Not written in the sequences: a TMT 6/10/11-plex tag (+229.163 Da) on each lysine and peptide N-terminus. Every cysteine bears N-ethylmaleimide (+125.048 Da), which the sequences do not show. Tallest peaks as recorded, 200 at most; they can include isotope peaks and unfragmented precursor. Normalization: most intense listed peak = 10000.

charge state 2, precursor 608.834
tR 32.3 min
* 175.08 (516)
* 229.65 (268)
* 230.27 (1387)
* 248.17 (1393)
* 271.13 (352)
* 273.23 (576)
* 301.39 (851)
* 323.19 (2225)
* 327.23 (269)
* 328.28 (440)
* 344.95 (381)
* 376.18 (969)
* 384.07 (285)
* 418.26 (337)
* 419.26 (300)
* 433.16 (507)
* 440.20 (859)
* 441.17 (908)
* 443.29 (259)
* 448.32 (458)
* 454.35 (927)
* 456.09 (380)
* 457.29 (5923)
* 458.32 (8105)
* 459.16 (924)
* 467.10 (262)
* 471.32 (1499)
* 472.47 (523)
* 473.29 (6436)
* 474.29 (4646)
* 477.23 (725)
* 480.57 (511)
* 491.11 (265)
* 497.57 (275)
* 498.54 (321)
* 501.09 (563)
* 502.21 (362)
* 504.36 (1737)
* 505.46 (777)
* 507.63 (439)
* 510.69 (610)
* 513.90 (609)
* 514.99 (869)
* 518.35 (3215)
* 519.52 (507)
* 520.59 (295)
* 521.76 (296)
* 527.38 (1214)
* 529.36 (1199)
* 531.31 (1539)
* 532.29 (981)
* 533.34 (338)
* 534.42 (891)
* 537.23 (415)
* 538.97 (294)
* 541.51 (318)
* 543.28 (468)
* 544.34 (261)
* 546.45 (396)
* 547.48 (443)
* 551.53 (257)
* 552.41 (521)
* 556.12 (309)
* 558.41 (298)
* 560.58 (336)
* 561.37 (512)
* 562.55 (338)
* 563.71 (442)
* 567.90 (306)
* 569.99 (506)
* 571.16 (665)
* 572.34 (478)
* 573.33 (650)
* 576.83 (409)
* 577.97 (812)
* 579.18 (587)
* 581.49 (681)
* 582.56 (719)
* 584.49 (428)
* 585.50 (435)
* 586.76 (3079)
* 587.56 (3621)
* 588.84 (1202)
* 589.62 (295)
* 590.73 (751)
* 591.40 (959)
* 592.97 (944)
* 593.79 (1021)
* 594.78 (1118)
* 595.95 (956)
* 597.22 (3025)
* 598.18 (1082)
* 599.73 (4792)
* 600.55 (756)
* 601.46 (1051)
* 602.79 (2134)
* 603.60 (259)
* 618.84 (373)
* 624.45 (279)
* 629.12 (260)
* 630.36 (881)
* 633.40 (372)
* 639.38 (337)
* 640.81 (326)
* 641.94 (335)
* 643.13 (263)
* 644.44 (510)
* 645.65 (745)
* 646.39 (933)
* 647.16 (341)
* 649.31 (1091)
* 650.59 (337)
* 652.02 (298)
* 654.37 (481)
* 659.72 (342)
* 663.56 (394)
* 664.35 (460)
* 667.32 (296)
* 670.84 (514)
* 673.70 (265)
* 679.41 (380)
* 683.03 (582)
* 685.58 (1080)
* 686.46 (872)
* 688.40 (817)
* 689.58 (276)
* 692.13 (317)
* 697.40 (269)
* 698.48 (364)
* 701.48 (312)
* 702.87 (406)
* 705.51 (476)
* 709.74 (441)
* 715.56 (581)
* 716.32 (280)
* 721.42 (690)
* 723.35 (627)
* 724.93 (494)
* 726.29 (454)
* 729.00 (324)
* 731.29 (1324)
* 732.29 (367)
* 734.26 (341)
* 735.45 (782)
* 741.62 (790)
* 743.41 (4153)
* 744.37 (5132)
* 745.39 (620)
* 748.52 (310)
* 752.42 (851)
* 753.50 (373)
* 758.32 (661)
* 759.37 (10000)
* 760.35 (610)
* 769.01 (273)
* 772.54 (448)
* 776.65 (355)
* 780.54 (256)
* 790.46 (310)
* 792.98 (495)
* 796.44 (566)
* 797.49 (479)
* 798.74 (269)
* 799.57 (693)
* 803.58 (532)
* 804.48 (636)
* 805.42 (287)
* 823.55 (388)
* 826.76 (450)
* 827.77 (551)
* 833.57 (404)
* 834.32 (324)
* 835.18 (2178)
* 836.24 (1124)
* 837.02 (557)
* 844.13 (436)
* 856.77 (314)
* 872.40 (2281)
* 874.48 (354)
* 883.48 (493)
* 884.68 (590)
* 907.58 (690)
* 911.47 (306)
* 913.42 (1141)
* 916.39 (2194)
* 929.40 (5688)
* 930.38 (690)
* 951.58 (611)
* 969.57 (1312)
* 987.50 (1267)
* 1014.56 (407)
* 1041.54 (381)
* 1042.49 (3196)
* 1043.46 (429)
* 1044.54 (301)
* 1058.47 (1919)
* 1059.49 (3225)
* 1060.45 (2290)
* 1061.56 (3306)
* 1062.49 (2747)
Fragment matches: y1 (175.08), y4 (458.32), y6 (688.40), y7 (916.39), b2 (529.36), b3 (630.36), b4 (759.37), b5 (872.40), b6 (929.40), b7 (1042.49), a1 (273.23), a4 (731.29), parent-H2O^2+ (599.73), y4 isotope (459.16), y6 isotope (689.58), b4 isotope (760.35), b6 isotope (930.38), b7 isotope (1043.46)
Match: ACTELGIR
Confidence in the match: confident, 99%
Modified residues: only the fixed ones | Matched intensity: 23% | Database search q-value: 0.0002 | Neutral mass: 1215.653 Da | Stretches of unproven order: none

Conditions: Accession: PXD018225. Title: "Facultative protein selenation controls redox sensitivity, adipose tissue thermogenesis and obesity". The sample under study is from Mus musculus. Proteolysis was carried out with trypsin. Instrument: LTQ Orbitrap Velos, CID. Fragment masses are of low resolution, good to about 0.5 m/z.